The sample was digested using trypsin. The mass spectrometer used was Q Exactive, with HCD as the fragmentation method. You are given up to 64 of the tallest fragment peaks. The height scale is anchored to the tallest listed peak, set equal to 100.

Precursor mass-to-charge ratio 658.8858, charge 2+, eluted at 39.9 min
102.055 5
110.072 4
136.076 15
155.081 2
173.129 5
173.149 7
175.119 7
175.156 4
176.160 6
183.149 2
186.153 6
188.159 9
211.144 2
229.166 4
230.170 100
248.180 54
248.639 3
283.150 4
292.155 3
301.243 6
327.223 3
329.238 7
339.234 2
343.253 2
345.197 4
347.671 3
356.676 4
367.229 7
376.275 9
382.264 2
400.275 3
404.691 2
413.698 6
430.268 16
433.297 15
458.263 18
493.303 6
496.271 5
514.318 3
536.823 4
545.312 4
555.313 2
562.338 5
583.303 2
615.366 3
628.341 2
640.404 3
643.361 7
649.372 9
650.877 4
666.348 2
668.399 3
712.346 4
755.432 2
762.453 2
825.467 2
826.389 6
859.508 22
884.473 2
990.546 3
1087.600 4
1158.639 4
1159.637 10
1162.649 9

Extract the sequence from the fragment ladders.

Since the precursor at m/z 658.8858 has charge 2+, its neutral mass is 1315.757 Da.

In the y series, reading runs from the C-terminus and begins at water plus a proton (19.018):
y1 376.275: +357.257 = K(+229.16)
y2 433.297: +57.022 = G
y3 562.338: +129.041 = E
y4 649.372: +87.034 = S
y5 762.453: +113.081 = L/I
y6 859.508: +97.055 = P
y7 990.546: +131.038 = M
Going from the last y ion to the whole peptide (MH+): 326.22 = P with the terminal +229.16

b ladder, read from the N-terminal end, beginning with a proton (1.007):
b1 327.223: +326.216 = P with the terminal +229.16
b2 458.263: +131.040 = M
b3 555.313: +97.050 = P
b4 668.399: +113.086 = L/I
b5 755.432: +87.033 = S
b6 884.473: +129.041 = E
Going from the last b ion to the whole peptide (MH+ minus water): 414.28 = maybe G + K(+229.16); order not shown

The match is [TMT6plex]-PMPLSEGK[TMT6plex] (calculated mass 1315.758 Da). The mass differences alone cannot distinguish L from I.

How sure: confident, 99%
Peak annotations: 376.275 is y1, 433.297 is y2, 562.338 is y3, 649.372 is y4, 762.453 is y5, 859.508 is y6, 990.546 is y7, 327.223 is b1, 458.263 is b2, 555.313 is b3, 668.399 is b4, 755.432 is b5, 884.473 is b6, 545.312 is y3-NH3, 430.268 is a2, 640.404 is a4, 102.055 is imm E, 230.170 is cleaved tag